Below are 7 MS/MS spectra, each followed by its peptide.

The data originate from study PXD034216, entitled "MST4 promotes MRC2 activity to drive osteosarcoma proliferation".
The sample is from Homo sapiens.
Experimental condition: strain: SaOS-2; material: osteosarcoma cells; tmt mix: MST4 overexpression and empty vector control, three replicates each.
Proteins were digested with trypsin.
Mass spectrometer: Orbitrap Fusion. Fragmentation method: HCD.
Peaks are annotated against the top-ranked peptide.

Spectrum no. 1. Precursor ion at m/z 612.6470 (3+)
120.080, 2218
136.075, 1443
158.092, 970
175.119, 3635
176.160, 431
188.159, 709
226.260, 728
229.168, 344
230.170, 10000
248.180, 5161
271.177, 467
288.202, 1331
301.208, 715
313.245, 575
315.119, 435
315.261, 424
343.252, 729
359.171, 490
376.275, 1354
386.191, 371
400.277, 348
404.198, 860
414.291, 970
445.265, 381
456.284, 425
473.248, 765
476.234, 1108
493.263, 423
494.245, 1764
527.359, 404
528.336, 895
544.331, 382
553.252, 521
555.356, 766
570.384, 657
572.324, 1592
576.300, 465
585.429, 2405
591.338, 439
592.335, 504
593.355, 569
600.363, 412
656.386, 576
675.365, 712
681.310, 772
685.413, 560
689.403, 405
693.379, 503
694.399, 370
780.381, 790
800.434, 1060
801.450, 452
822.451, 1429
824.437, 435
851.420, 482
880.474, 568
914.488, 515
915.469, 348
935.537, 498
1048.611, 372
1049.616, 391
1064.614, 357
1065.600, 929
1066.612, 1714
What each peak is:
y1	175.119
y4	553.252
y5	681.310
y6	780.381
y7	851.420
b2	473.248
b3	572.324
b4	685.413
b5	800.434
b6	914.488
y1-NH3	158.092
a2	445.265
a3	544.331
imm. F	120.080
cleaved tag	230.170
Interpretation: [TMT6plex]-DQVLDNAAVQFC[Carbamidomethyl]AR
Estimated confidence: very strong

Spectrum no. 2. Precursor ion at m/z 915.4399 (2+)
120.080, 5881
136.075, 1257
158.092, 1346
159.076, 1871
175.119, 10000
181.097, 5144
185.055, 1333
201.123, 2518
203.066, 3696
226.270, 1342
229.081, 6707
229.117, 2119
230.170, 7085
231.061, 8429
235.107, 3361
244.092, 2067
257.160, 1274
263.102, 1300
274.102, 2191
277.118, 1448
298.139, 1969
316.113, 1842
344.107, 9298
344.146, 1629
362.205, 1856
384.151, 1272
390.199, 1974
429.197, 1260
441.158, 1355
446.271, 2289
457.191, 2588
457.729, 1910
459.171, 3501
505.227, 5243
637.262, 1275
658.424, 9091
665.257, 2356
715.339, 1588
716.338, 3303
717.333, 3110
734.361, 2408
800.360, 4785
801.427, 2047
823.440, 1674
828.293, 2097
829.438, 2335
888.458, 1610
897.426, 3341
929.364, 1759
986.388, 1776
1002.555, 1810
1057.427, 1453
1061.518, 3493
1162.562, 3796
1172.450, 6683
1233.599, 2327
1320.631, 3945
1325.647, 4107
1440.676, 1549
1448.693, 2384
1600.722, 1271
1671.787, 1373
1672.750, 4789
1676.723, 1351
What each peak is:
y1	175.119
y6	658.424
y10	1002.555
y12	1325.647
y13	1440.676
b1	390.199
b2	505.227
b3	665.257
b5	929.364
b6	986.388
b7	1057.427
b8	1172.450
y1-NH3	158.092
y2-NH3	257.160
a1	362.205
a3	637.262
internal GAD	244.092
imm. Y	136.075
cleaved tag	230.170
Interpretation: [TMT6plex]-C[Carbamidomethyl]DC[Carbamidomethyl]YTGADLSALVR
Estimated confidence: very strong

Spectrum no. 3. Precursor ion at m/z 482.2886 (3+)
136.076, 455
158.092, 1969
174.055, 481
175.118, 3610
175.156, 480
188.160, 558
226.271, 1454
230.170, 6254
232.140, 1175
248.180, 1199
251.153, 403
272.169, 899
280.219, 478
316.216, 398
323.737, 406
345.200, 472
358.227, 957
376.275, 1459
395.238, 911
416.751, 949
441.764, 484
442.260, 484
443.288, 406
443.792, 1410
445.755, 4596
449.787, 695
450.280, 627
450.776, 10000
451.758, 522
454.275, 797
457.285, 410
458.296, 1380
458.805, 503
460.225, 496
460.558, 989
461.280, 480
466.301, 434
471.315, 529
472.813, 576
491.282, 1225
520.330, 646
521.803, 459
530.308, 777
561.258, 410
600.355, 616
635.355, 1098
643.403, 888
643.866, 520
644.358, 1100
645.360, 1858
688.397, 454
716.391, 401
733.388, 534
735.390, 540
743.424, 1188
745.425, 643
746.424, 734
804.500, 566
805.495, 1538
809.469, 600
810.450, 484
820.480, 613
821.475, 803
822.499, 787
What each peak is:
y1	175.118
y2	232.140
y5	561.258
y1-NH3	158.092
cleaved tag	230.170
Interpretation: [TMT6plex]-K[TMT6plex]SPLAEEGR
Estimated confidence: strong

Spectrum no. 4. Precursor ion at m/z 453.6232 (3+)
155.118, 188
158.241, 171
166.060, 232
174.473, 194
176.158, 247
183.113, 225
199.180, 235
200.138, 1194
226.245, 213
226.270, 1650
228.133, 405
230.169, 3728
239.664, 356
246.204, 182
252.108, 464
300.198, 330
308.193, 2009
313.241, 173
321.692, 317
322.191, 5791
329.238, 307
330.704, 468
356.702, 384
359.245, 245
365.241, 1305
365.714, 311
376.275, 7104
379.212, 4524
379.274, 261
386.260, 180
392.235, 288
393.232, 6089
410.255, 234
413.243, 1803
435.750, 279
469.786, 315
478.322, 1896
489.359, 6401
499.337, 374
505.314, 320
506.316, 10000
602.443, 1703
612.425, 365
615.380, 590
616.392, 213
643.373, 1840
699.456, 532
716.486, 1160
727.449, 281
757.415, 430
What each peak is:
y1	376.275
y2	489.359
y3	602.443
y4	716.486
b1	393.232
b2	506.316
b3	643.373
b3^2	322.191
b4	757.415
b4^2	379.212
b5^2	435.750
y1-NH3	359.245
y4-NH3	699.456
a1	365.241
a2	478.322
a3	615.380
internal NL-CO	200.138
internal NL	228.133
internal HN	252.108
cleaved tag	230.169
Interpretation: [TMT6plex]-YIHNLLK[TMT6plex]
Estimated confidence: very strong

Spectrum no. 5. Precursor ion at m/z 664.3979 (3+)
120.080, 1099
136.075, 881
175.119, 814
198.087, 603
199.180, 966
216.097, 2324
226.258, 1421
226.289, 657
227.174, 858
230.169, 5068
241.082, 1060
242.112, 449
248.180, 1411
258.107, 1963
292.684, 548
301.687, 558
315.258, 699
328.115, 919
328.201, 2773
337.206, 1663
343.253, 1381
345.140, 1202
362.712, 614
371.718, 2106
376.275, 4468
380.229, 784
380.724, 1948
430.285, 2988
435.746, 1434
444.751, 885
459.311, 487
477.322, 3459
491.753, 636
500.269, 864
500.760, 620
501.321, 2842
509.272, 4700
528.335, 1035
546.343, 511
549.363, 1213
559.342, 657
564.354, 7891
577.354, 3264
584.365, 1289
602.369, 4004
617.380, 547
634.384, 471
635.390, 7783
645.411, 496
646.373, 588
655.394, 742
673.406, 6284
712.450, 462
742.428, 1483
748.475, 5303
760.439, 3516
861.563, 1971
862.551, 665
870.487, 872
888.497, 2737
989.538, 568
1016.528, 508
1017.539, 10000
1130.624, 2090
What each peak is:
y1	376.275
y2	477.322
y3	564.354
y4	635.390
y5	748.475
y6	861.563
b2	430.285
b3	501.321
b4	602.369
b5	673.406
b6	760.439
b7	888.497
b8	1017.539
b9	1130.624
y2-H2O	459.311
y3-H2O	546.343
y4-H2O	617.380
b4-H2O	584.365
b5-H2O	655.394
b6-H2O	742.428
b7-H2O	870.487
a5	645.411
a8	989.538
internal SQ-H2O	198.087
internal II-CO	199.180
internal SQ	216.097
internal II	227.174
internal QE	258.107
internal SQE	345.140
cleaved tag	230.169
Interpretation: [TMT6plex]-TVATASQEIIIASTK[TMT6plex]
Estimated confidence: very strong

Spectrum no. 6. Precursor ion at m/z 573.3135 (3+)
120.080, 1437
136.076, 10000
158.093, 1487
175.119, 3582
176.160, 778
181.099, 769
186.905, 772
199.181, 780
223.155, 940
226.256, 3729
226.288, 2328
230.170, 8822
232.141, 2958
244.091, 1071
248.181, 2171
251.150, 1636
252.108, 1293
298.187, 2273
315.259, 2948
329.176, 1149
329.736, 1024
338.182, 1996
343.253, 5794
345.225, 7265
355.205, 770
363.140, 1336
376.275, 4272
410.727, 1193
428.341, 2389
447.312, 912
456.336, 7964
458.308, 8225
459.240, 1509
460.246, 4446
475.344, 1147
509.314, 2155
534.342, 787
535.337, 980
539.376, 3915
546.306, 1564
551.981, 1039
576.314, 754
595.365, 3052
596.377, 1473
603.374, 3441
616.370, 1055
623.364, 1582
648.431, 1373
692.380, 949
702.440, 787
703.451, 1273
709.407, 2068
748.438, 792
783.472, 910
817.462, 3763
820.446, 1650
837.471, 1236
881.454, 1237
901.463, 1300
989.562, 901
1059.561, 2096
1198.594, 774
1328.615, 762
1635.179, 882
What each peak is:
y1	175.119
y2	232.141
y3	345.225
y4	458.308
y5	595.365
y5^2	298.187
y6	709.407
y6^2	355.205
y7	837.471
b1	343.253
b2	456.336
b3	603.374
b5	881.454
y1-NH3	158.093
y6-NH3	692.380
y7-NH3	820.446
y7-NH3^2	410.727
y10-CH4SO	1198.594
b3-CH4SO	539.376
b4-CH4SO	702.440
b5-CH4SO	817.462
b7-CH4SO	1059.561
a1	315.259
a2	428.341
p-CH4SO^3	551.981
internal HL-CO	223.155
internal DQ	244.091
internal HL	251.150
internal NH	252.108
imm. Y	136.076
cleaved tag	230.170
Interpretation: [TMT6plex]-IIM[Oxidation]YDQNHLLGR
Estimated confidence: very strong

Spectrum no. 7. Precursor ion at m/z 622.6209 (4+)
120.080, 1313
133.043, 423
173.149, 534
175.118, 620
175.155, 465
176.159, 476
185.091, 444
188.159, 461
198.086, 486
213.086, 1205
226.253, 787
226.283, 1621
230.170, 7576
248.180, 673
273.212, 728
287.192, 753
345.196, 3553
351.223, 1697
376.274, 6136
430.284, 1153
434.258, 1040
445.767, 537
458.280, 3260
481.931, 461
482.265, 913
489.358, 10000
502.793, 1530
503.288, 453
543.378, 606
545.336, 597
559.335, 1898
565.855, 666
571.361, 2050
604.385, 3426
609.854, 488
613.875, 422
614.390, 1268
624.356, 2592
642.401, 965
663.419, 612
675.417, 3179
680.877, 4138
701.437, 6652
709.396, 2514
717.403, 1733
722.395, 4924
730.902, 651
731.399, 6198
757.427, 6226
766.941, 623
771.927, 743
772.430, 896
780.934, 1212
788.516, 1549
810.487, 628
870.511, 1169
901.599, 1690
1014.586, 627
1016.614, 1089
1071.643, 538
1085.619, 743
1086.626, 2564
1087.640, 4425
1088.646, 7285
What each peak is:
y1	376.274
y2	489.358
y3	604.385
y4	701.437
y4^2	351.223
b4^2	445.767
b5^2	502.793
b6^2	559.335
b8^2	680.877
b9^2	731.399
b10^2	780.934
b9-H2O^2	722.395
b10-H2O^2	771.927
cleaved tag	230.170
b10-H2O^2 13C	772.430
Interpretation: [TMT6plex]-SK[TMT6plex]SENLENTVIIPDIK[TMT6plex]
Estimated confidence: very strong